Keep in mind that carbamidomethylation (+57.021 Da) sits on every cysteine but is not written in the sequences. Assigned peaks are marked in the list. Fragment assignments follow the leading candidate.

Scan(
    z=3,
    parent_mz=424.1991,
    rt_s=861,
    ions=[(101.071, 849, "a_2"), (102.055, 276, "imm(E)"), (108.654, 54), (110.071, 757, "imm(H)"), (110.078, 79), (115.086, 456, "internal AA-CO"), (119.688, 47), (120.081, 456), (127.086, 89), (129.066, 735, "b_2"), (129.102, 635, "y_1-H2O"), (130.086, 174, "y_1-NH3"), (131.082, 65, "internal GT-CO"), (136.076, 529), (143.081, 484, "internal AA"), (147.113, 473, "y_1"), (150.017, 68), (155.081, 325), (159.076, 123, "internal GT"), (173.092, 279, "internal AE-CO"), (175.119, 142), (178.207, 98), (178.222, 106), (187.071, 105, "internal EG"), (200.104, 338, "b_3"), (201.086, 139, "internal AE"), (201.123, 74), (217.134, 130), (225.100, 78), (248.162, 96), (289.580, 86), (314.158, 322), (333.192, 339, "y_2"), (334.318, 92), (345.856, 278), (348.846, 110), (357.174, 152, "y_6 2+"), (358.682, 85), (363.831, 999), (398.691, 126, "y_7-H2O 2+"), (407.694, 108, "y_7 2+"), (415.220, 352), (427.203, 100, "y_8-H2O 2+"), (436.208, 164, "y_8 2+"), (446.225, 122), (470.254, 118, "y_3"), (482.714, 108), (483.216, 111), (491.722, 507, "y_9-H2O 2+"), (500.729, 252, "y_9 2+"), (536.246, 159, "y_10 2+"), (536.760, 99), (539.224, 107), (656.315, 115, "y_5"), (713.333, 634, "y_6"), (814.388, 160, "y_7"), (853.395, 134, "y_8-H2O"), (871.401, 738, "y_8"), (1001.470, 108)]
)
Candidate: GAAAEGTGGEHWK
Probability correct: 0.99
PTMs: none | Molecular formula: C54H79N17O19 | Precursor mass error: +1.3 ppm | Intensity explained: 64% | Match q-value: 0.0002 | Neutral mass: 1269.575 Da | Specificity: one end was not made by the enzyme | Order not shown by the fragments: G1-A2, G9-E10

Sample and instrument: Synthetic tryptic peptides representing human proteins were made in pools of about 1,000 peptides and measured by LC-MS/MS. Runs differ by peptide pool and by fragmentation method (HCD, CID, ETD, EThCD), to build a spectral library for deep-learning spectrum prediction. Conditions of this sample: run type: standard; material: synthetic tryptic peptide pool. The instrument in this experiment was Orbitrap Fusion ETD; ions were fragmented by HCD. The peptides are synthetic standards.